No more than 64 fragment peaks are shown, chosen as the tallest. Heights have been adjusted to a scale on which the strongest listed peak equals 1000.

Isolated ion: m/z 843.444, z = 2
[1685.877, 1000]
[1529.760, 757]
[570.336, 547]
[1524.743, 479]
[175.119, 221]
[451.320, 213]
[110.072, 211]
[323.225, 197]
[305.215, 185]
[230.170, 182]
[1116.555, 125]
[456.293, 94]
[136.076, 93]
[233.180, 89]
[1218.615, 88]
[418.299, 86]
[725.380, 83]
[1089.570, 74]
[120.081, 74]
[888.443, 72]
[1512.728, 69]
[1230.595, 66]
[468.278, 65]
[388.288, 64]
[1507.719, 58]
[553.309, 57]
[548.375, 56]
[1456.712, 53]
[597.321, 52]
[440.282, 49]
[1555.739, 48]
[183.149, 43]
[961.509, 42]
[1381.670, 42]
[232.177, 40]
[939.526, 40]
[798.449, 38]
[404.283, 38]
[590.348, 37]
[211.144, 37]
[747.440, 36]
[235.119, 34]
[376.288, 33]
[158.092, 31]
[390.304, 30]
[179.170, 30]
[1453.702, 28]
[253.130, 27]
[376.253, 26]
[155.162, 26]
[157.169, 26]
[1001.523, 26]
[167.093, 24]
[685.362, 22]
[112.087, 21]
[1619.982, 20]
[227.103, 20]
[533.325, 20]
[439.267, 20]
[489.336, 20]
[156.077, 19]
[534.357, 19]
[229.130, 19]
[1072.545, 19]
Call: (tmtpro)-YEQYLDNPLAR (prob. 99%)
Matched intensity: 48%
Cleavages seen: 8 of 10
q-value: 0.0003
Taxon: Python bivittatus
Fragment matches: 112.087 -> R-NH3 immonium | 136.076 -> Y immonium | 158.092 -> y1-NH3 | 175.119 -> y1 | 229.130 -> y2-NH3 | 305.215 -> cleaved tag | 439.267 -> y4-NH3 | 440.282 -> a1 | 456.293 -> y4 | 468.278 -> b1 | 553.309 -> y5-NH3 | 570.336 -> y5 | 597.321 -> b2 | 685.362 -> y6 | 725.380 -> b3 | 798.449 -> y7 | 888.443 -> b4 | 961.509 -> y8 | 1001.523 -> b5 | 1072.545 -> y9-NH3 | 1089.570 -> y9 | 1116.555 -> b6 | 1218.615 -> y10 | 1230.595 -> b7 | 1685.877 -> parent

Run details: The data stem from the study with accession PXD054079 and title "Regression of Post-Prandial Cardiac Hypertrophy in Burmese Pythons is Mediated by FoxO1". The sample was prepared from Python bivittatus. Experimental condition: material: heart ventricle tissue; mixed: pooled feeding timepoints (TMT multiplex). enzyme=trypsin. Mass spectrometer used: Q Exactive HF-X. Fragment m/z values are singly charged equivalents where a charge could be assigned, and as recorded otherwise.